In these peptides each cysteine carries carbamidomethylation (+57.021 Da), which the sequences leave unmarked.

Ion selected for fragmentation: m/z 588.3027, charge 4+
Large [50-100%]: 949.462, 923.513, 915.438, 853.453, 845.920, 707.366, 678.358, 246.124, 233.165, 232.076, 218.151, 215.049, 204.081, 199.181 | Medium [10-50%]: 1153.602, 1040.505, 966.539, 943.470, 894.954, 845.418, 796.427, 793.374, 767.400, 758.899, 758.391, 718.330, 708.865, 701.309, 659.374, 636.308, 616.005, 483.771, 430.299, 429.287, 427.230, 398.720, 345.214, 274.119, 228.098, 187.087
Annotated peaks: a2 204.08; y2 218.15; b2 232.08; y7^2 398.72; y8^2 427.23; y4 430.30; y9^2 483.77; y17^3 616.01; y6 659.37; y7 796.43; y8 853.45; y17^2 923.51; y9 966.54
Peptide call: ACSWAARPWQGLIGHNDVLAK
Probability: 90%
Molecular formula: C105H160N32O28S; Theoretical neutral mass: 2349.1801 Da; Explained intensity: 34%; Backbone bonds with an ion: 8 of 20; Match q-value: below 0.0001; Organism: Bombyx mori

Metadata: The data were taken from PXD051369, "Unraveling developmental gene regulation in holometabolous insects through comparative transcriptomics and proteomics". Sample from Bombyx mori. Proteins were cut into peptides with trypsin. The measurements used Orbitrap Exploris 480 as the mass spectrometer and HCD for fragmentation.